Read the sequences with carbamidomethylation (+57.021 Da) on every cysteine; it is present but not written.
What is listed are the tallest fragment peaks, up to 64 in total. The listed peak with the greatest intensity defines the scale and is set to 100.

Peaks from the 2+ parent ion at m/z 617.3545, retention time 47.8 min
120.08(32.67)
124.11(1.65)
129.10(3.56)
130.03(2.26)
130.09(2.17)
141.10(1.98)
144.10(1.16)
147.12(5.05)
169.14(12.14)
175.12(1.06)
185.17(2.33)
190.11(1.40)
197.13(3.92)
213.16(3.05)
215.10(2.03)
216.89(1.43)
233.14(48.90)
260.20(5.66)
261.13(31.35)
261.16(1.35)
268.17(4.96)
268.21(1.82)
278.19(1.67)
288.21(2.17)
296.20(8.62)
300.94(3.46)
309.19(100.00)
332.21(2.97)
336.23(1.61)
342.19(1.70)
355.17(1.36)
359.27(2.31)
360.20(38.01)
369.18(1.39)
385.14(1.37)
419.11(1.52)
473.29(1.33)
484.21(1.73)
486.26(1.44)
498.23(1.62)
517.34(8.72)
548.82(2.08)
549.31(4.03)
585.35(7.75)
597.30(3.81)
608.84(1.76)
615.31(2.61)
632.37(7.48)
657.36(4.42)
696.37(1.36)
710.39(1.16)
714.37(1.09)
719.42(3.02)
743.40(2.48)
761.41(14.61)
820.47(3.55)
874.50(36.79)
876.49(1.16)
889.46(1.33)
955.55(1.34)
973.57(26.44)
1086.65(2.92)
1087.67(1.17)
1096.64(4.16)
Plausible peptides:
  M(ox)LVLEDGTVLK (prob. 90%)
Chemical formula: C54H96N12O18S | Precursor mass error: +20.9 ppm | Intensity explained: 55% | Backbone bonds with an ion: 9 of 10 | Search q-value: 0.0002 | Source protein: Carbamoyl phosphate synthase small chain (pyrAA, A0A1D2JX70) | Location: 5-15 | Organism: Brochothrix thermosphacta | Observed mass: 1232.694 Da
Peak annotations: 129.10 = y1-H2O, 130.09 = y1-NH3, 147.12 = y1, 185.17 = internal LV-CO, 197.13 = b2-CH4SO, 213.16 = internal LV, 233.14 = a2, 260.20 = y2, 261.13 = b2, 296.20 = b3-CH4SO, 332.21 = a3, 342.19 = b3-H2O, 359.27 = y3, 360.20 = b3, 473.29 = b4, 517.34 = y5, 585.35 = p-CH4SO²⁺, 608.84 = p-NH3²⁺, 632.37 = y6, 743.40 = y7-H2O, 761.41 = y7, 874.50 = y8, 955.55 = y9-H2O, 973.57 = y9, 1086.65 = y10

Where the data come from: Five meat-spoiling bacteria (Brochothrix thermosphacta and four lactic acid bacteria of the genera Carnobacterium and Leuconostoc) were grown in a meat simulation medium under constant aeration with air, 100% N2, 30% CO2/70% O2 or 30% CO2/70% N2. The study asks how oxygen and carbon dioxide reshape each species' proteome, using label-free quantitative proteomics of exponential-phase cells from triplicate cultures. The peptides come from proteins digested with trypsin. Spectra were recorded on Q Exactive HF-X using HCD fragmentation.